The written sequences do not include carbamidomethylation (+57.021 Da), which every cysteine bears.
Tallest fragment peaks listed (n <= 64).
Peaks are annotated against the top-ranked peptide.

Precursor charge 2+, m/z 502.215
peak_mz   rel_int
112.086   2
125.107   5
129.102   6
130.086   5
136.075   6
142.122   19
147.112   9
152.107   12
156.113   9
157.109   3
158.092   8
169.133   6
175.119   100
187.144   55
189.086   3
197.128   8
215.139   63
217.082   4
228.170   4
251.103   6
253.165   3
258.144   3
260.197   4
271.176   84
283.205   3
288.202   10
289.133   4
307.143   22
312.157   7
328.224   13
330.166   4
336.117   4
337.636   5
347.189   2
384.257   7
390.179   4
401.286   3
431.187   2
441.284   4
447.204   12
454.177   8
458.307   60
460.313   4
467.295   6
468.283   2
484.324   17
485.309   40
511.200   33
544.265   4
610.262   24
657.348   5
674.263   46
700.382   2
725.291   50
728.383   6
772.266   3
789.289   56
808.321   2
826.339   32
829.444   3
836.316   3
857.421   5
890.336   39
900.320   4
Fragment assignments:
mz,ion
129.102,y(1)-H2O
130.086,y(1)-NH3
136.075,Imm-Y
147.112,y(1)
187.144,a(2)
197.128,b(2)-H2O
215.139,b(2)
289.133,y(2)-H2O
307.143,y(2)
312.157,b(3)-H2O
330.166,b(3)
336.117,DYG internal
337.636,y(5) 2+
390.179,y(3)-CH4SO
447.204,y(4)-CH4SO
454.177,y(3)
511.200,y(4)
610.262,y(5)-CH4SO
674.263,y(5)
725.291,y(6)-CH4SO
772.266,y(6)-NH3
789.289,y(6)
826.339,y(7)-CH4SO
890.336,y(7)
Putative peptide: LTDYGM(ox)CK
Conf.: 99%
PTMs: oxidation on M6
Formula: C41H66N10O15S2
Monoisotopic mass: 1002.4151 Da
Share of listed intensity explained: 51%
Cleavages seen: 7 of 7
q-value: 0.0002
Precursor neutral mass: 1002.415 Da
Stretches of unproven order: none

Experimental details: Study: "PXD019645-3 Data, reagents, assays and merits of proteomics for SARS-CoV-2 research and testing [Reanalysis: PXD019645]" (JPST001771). Sample details: material: cells. The digestion used trypsin. The experiment used Orbitrap Fusion Lumos as its mass spectrometer.